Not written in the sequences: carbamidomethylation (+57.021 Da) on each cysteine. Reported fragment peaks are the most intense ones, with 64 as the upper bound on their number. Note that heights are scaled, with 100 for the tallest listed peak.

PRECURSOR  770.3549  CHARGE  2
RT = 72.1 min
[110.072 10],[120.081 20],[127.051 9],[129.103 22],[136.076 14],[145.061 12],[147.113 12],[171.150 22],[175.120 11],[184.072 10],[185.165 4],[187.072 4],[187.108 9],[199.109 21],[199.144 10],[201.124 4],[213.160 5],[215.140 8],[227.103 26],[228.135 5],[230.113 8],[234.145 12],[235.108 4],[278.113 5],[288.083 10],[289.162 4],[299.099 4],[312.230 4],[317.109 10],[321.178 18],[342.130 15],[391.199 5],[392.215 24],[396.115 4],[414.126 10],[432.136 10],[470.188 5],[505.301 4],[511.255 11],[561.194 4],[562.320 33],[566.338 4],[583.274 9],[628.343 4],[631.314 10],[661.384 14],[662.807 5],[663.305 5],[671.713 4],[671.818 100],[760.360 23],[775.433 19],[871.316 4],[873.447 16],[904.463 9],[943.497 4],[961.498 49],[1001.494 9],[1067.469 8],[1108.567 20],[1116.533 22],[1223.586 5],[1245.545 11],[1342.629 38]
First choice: GSGDDFGENVGLASSK (very strong)
Modifications: none
Chemical formula: C63H98N18O27
Calculated monoisotopic mass: 1538.6849 Da
Precursor error: +6.7 ppm
Cleavages seen: 12 of 15
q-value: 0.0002
Organism: Nematostella vectensis
Stretches of unproven order: G1-S2, G3-D4, G7-E8
Fragment ions:
[110.072 10] [?],[120.081 20] [immonium F],[127.051 9] [b(2)-H2O],[129.103 22] [y(1)-H2O],[136.076 14] [?],[145.061 12] [b(2)],[147.113 12] [y(1)],[171.150 22] [?],[175.120 11] [?],[184.072 10] [b(3)-H2O],[185.165 4] [?],[187.072 4] [?],[187.108 9] [?],[199.109 21] [?],[199.144 10] [?],[201.124 4] [?],[213.160 5] [?],[215.140 8] [?],[227.103 26] [?],[228.135 5] [?],[230.113 8] [?],[234.145 12] [y(2)],[235.108 4] [?],[278.113 5] [?],[288.083 10] [internal-GDD],[289.162 4] [?],[299.099 4] [b(4)-H2O],[312.230 4] [?],[317.109 10] [b(4)],[321.178 18] [y(3)],[342.130 15] [?],[391.199 5] [?],[392.215 24] [y(4)],[396.115 4] [?],[414.126 10] [b(5)-H2O],[432.136 10] [b(5)],[470.188 5] [?],[505.301 4] [y(5)],[511.255 11] [?],[561.194 4] [b(6)-H2O],[562.320 33] [y(6)],[566.338 4] [?],[583.274 9] [?],[628.343 4] [?],[631.314 10] [?],[661.384 14] [y(7)],[662.807 5] [?],[663.305 5] [?],[671.713 4] [?],[671.818 100] [?],[760.360 23] [?],[775.433 19] [y(8)],[871.316 4] [?],[873.447 16] [?],[904.463 9] [?],[943.497 4] [?],[961.498 49] [y(10)],[1001.494 9] [?],[1067.469 8] [?],[1108.567 20] [y(11)],[1116.533 22] [?],[1223.586 5] [y(12)],[1245.545 11] [?],[1342.629 38] [?]
Probably co-isolated: VVPEDQLENEVNR (2+), giving y(1) 175.120; b(2) 199.144; y(2) 289.162; y(5) 631.314; y(6) 760.360; y(7) 873.447; y(9) 1116.533; y(11) 1342.629

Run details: Organism of origin: Nematostella vectensis. Conditions of this sample: material: whole polyps (3 females pooled); strain: North Carolina population; treatment: control (20 °C, normal conditions). The enzyme used for digestion was trypsin. Instrument: Q Exactive (fragmentation by HCD).